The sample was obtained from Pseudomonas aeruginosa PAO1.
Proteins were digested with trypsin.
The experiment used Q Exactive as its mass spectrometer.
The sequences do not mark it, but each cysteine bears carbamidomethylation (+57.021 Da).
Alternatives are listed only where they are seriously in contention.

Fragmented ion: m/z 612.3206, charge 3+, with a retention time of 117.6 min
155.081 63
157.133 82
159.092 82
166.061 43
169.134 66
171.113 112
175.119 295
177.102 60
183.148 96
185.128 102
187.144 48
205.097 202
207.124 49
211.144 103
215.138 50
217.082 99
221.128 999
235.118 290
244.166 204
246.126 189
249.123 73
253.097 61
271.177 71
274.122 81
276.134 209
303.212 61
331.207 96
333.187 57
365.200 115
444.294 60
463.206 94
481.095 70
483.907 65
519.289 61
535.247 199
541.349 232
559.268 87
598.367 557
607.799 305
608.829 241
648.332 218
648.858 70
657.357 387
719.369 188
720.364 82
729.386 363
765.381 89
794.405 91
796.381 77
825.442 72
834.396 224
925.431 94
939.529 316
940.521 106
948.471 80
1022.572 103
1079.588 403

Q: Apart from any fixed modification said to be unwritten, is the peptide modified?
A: No modification to report.

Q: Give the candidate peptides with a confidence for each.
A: TFCIPHGGGGPGVGPIGVR
Confidence: 90%

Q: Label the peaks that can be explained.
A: 175.119 -> y1; 331.207 -> y3; 444.294 -> y4; 541.349 -> y5; 271.177 -> y5^2; 598.367 -> y6; 1022.572 -> y12; 1079.588 -> y13; 608.829 -> y14^2; 657.357 -> y15^2; 249.123 -> b2; 221.128 -> a2; 463.206 -> int PHGGGG

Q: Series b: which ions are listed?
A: b2.

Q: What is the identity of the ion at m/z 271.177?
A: Assignment for m/z 271.177: y5^2, i.e. the last 5 residues (PIGVR), charge 2+.

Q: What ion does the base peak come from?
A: The peak at m/z 221.128 is assigned to a2, which represents the first 2 residues (TF), charge 1+, minus CO.